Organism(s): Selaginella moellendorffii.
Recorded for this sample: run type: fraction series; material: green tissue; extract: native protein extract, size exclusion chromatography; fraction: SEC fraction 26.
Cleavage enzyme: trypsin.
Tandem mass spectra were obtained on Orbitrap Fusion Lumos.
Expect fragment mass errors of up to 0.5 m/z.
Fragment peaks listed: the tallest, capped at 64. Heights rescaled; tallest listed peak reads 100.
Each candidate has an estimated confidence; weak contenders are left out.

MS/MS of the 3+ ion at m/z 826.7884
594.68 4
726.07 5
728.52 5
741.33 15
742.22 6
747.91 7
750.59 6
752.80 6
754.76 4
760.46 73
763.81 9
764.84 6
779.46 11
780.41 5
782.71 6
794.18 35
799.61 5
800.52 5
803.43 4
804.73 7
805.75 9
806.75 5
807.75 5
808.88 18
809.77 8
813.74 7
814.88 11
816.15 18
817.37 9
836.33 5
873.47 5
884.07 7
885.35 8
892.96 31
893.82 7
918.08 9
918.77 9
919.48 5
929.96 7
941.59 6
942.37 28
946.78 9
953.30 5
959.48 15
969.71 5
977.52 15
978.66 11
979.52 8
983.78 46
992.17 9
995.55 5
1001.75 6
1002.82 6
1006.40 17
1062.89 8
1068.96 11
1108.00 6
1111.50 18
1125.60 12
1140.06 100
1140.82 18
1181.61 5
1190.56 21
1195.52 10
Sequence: VTGPLQVILFEGW[Dioxidation]M[Oxidation]LGFKPLGK
Posterior probability: 30%
Alternative assignments: another sequence or form (70%)
Measured neutral mass: 2477.343 Da
Matched peaks:
1140.06  y20^2
760.46  y20^3
794.18  y21^3
892.96  y15^2
942.37  y16^2
1190.56  y21^2
808.88  b8
1111.50  y19^2
1006.40  y17^2
1068.96  b10
1062.89  y18^2
809.77  b8 13C
836.33  y14^2